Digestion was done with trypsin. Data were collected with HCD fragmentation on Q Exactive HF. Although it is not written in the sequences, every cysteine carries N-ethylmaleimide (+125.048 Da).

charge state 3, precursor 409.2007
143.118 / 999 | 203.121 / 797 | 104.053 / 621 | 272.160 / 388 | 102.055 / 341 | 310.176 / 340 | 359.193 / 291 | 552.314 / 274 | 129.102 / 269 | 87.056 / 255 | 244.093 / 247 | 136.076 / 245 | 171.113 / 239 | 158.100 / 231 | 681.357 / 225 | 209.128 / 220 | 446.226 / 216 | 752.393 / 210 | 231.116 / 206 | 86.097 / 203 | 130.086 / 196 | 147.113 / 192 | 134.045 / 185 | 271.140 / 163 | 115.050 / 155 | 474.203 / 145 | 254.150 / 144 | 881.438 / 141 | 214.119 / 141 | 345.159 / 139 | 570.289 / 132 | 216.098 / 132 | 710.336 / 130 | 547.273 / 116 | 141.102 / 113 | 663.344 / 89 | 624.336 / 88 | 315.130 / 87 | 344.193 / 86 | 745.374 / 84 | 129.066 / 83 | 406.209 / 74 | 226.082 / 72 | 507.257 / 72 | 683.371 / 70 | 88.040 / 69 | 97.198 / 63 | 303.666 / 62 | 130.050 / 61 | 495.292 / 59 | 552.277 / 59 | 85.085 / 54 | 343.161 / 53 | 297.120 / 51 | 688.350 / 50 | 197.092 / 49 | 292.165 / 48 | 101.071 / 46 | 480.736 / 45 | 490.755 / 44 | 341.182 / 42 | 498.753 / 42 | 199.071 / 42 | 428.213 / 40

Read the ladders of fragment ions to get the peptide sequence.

The neutral mass is 1224.580 Da for the 3+ precursor at m/z 409.2007.

y ions, from the C-terminus, starting at water plus a proton (19.018):
y1 147.113: +128.095 = K
y2 310.176: +163.063 = Y
y ion 552.314: +242.138 = maybe E + L/I, or K + N; order not shown
y ion 681.357: +129.043 = E
y ion 752.393: +71.036 = A
y ion 881.438: +129.045 = E
End of the y ladder to MH+: 344.15 = an open gap

b series (read from the N-terminus; start 1.007, a proton):
b2 231.116: +230.109 = maybe E + T, or M + V; order not shown
b3 345.159: +114.043 = N
b4 474.203: +129.044 = E

Reading, N- to C-terminus: <230.109>NEAE<242.138>YK (unresolved stretches are given as masses).

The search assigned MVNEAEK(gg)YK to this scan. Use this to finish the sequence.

230.109 = MV (calculated 230.109)
242.138 = K(gg) (calculated 242.138)
Total: 1224.581 Da calculated, 1224.580 Da from the precursor.

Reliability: 99%
Labelled peaks: 87.056 = N immonium | 102.055 = E immonium | 104.053 = M immonium | 129.102 = y1-H2O | 130.086 = y1-NH3 | 136.076 = Y immonium | 147.113 = y1 | 203.121 = a2 | 231.116 = b2 | 292.165 = y2-H2O | 297.120 = int NEA-H2O | 310.176 = y2 | 315.130 = int NEA | 341.182 = y4^2 | 343.161 = int VNE | 345.159 = b3 | 474.203 = b4 | 552.314 = y3 | 663.344 = y4-H2O | 681.357 = y4 | 752.393 = y5 | 881.438 = y6